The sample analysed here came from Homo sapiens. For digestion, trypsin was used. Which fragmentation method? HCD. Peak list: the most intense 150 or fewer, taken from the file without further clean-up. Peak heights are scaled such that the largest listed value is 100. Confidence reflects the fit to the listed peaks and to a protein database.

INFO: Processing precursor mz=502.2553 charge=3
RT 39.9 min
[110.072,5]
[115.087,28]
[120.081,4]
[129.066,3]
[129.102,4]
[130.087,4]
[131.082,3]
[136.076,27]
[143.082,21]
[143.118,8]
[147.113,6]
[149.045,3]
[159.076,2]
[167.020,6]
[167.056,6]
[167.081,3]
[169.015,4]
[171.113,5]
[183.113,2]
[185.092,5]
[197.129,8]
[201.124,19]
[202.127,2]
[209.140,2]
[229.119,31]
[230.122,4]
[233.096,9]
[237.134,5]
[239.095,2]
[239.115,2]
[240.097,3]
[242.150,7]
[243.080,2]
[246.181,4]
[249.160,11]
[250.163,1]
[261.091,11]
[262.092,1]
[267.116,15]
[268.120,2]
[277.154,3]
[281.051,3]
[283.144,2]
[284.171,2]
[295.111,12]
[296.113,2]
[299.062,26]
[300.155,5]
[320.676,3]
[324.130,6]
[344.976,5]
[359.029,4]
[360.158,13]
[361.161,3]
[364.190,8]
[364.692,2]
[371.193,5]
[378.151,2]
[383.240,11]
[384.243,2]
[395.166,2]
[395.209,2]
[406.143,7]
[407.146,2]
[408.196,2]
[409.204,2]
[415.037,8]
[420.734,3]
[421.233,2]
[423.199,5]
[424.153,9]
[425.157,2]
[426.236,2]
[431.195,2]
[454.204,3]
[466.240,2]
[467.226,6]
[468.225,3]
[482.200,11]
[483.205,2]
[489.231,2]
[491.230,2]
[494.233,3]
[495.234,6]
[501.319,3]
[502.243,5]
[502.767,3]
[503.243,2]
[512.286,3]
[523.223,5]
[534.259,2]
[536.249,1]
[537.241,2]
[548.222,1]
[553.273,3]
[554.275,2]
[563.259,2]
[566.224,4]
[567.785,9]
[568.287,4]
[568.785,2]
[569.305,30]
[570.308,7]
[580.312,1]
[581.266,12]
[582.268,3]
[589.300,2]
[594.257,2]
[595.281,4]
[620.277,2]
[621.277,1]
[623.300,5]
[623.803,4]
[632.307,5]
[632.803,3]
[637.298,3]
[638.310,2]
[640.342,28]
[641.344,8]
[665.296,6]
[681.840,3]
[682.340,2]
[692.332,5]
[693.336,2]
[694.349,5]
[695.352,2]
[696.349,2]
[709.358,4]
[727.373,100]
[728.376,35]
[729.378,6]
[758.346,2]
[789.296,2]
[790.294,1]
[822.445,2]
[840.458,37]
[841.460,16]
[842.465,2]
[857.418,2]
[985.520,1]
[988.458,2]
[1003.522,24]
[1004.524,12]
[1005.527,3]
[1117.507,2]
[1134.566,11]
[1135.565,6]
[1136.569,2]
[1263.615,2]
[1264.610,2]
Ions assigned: 727.373 y(7); 840.458 y(8); 728.376 y(7) M+1; 229.119 internal VE; 569.305 y(5); 640.342 y(6); 115.087 a(2); 136.076 Y immonium; 1003.522 y(9); 143.082 b(2); 201.124 internal IS; 841.460 y(8) M+1; 267.116 internal MY-CO; 360.158 internal VEM; 295.111 internal MY; 1004.524 y(9) M+1; 261.091 internal EM; 249.160 internal YI-CO; 383.240 y(3); 1134.566 y(10); 233.096 internal EM-CO; 424.153 internal EMY; 567.785 y(10)²⁺; 641.344 y(6) M+1; 143.118 internal AV-CO; 364.190 y(7)²⁺; 570.308 y(5) M+1; 242.150 b(3); 406.143 internal EMY-H2O; 147.113 y(1); 729.378 y(7) M+2; 324.130 internal GEH; 665.296 b(6); 1135.565 y(10) M+1; 371.193 b(4); 110.072 H immonium; 171.113 internal AV; 632.307 y(11)²⁺; 423.199 internal GEHV; 623.300 y(11)-H2O²⁺; 237.134 internal HV; 300.155 internal AVE; 523.223 internal VEMY; 230.122 internal VE M+1; 568.287 y(10)²⁺ M+1; 623.803 y(11)-H2O²⁺ M+1; 130.087 y(1)-NH3; 246.181 y(2); 129.102 y(1)-H2O; 709.358 y(7)-H2O; 277.154 internal YI; 681.840 y(12)²⁺; 1005.527 y(9) M+2; 129.066 internal AG; 632.803 y(11)²⁺ M+1; 131.082 internal SA-CO; 320.676 y(6)²⁺; 420.734 y(8)²⁺; 361.161 internal VEM M+1; 512.286 y(4); 637.298 a(6); 682.340 y(12)²⁺ M+1; 822.445 y(8)-H2O; 408.196 internal MYI; 842.465 y(8) M+2; 1263.615 y(11); 537.241 internal EMYI; 364.692 y(7)²⁺ M+1; 1136.569 y(10) M+2; 183.113 internal IS-H2O; 202.127 internal IS M+1; 384.243 y(3) M+1; 243.080 internal EM-H2O; 395.166 internal AGEH; 431.195 internal AVEM; 159.076 internal SA; 568.785 y(10)²⁺ M+2; 1264.610 y(11) M+1; 209.140 internal HV-CO; 425.157 internal EMY M+1; 407.146 internal EMY-H2O M+1; 421.233 y(8)²⁺ M+1; 268.120 internal MY-CO M+1; 296.113 internal MY M+1; 262.092 internal EM M+1; 985.520 y(9)-H2O; 250.163 internal YI-CO M+1
Rank 1: AAVEMYISAGEHVK
Certainty: secure
PTMs: none | Mass error: +3.3 ppm | Bond coverage: 12 of 13 | Source protein: Intraflagellar transport protein 122 homolog (IFT122, Q9HBG6) | Protein positions: 766-779 | Protein's organism: Homo sapiens | Order not fixed by the main ion series: none